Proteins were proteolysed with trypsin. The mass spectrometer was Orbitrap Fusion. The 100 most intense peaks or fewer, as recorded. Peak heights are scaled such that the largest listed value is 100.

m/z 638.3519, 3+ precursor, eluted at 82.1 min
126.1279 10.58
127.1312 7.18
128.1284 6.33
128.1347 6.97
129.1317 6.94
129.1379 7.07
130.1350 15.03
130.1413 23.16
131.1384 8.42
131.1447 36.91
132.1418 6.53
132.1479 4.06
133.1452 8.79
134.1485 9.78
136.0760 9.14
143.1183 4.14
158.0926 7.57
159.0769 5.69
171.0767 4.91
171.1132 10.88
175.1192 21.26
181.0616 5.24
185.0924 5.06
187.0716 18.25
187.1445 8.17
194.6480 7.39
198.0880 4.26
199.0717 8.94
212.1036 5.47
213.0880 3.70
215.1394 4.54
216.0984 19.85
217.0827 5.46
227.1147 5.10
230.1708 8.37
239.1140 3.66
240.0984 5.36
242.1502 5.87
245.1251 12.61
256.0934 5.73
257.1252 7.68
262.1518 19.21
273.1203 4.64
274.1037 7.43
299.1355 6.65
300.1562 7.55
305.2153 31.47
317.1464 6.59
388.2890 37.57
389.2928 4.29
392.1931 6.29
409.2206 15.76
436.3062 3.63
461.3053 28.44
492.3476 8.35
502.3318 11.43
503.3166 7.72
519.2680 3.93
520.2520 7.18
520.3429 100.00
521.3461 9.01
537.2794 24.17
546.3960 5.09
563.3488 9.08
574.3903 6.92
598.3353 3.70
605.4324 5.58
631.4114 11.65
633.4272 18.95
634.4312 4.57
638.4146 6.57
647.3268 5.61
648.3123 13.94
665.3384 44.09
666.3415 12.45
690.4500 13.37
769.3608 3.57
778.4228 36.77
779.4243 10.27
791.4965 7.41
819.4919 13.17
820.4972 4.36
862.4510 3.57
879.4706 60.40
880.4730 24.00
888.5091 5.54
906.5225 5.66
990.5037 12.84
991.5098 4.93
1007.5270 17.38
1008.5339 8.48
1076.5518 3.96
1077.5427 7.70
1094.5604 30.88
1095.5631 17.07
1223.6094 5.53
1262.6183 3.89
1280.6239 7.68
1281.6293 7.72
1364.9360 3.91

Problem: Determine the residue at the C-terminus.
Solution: Residue: arginine (R).

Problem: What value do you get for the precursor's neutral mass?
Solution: Multiplying (m/z − 1.00728) by 3 gives a neutral mass of 1912.034 Da.

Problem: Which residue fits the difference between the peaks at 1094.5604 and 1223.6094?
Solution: The spacing comes out at 129.0490. That corresponds to glutamate (E), residue mass 129.0426.

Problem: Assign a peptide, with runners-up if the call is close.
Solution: SK[TMTpro]LGESQTLQQFSR [high]

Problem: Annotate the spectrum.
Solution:
  520.3429 b(2)
  879.4706 y(7)
  665.3384 y(5)
  131.1447 reporter ion
  778.4228 y(6)
  305.2153 intact tag
  1094.5604 y(9)
  537.2794 y(4)
  880.4730 y(7) iso1
  130.1413 reporter ion
  175.1192 y(1)
  216.0984 internal-SQ
  262.1518 y(2)
  633.4272 b(3)
  187.0716 internal-GE
  1007.5270 y(8)
  1095.5631 y(9) iso1
  409.2206 y(3)
  130.1350 reporter ion
  648.3123 y(5)-NH3
  690.4500 b(4)
  819.4919 b(5)
  990.5037 y(8)-NH3
  245.1251 y(2)-NH3
  666.3415 y(5) iso1
  502.3318 b(2)-H2O
  171.1132 internal-LG
  126.1279 reporter ion
  779.4243 y(6) iso1
  134.1485 reporter ion
  521.3461 b(2) iso1
  199.0717 internal-ES-H2O
  133.1452 reporter ion
  1008.5339 y(8) iso1
  131.1384 reporter ion
  492.3476 a(2)
  187.1445 internal-TL-CO
  503.3166 b(2)-NH3
  1281.6293 y(11) iso1
  1077.5427 y(9)-NH3
  257.1252 internal-QQ
  1280.6239 y(11)
  158.0926 y(1)-NH3
  300.1562 internal-LGE
  274.1037 internal-GES
  791.4965 a(5)
  127.1312 reporter ion
  520.2520 y(4)-NH3
  129.1379 reporter ion
  128.1347 reporter ion
  129.1317 reporter ion
  299.1355 internal-SQT-H2O
  317.1464 internal-SQT
  132.1418 reporter ion
  128.1284 reporter ion
  392.1931 y(3)-NH3
  242.1502 internal-LQ
  256.0934 internal-GES-H2O
  159.0769 internal-GE-CO
  906.5225 b(6)
  647.3268 y(5)-H2O
  605.4324 a(3)
  888.5091 b(6)-H2O
  1223.6094 y(10)
  217.0827 internal-ES
  546.3960 internal-K[TMTpro]L
  991.5098 y(8)-NH3 iso1
  634.4312 b(3) iso1
  215.1394 internal-TL
  820.4972 b(5) iso1
  198.0880 internal-SQ-H2O
  143.1183 internal-LG-CO
  132.1479 reporter ion
  1076.5518 y(9)-H2O
  519.2680 y(4)-H2O
  1262.6183 y(11)-H2O
  862.4510 y(7)-NH3

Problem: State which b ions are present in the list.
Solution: b2, b3, b4, b5 and b6.